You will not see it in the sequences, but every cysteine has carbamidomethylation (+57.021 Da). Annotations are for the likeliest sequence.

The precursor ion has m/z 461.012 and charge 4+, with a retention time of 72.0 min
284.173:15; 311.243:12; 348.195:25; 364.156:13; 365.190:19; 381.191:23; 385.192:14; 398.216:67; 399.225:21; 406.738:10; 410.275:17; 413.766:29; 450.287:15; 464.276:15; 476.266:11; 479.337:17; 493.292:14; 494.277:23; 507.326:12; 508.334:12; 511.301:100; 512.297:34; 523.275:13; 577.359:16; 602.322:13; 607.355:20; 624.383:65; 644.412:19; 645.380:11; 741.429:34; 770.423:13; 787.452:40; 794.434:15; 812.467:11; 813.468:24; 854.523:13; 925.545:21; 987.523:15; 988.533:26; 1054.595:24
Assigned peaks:
- 284.173: y(2)
- 348.195: int ISF
- 381.191: y(3)-NH3
- 398.216: y(3)
- 410.275: int AKPI
- 479.337: a(5)
- 493.292: y(4)-H2O
- 494.277: y(4)-NH3
- 507.326: b(5)
- 511.301: y(4)
- 607.355: y(5)-NH3
- 624.383: y(5)
- 741.429: b(7)
- 770.423: y(6)-NH3
- 787.452: y(6)
- 854.523: b(8)
- 925.545: b(9)
- 987.523: y(8)
- 1054.595: b(10)
Ranking:
1. PAKPISFLAEYLLNHK [almost certain]
Modified residues: none | Molecular formula: C88H137N21O22 | Intensity explained: 61% | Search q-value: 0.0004

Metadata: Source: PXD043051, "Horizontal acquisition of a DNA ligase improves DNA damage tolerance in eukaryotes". Sample organism: Adineta vaga. Recorded for this sample: material: whole animal soluble protein extract. Proteins were proteolysed with trypsin. Which instrument? timsTOF Pro.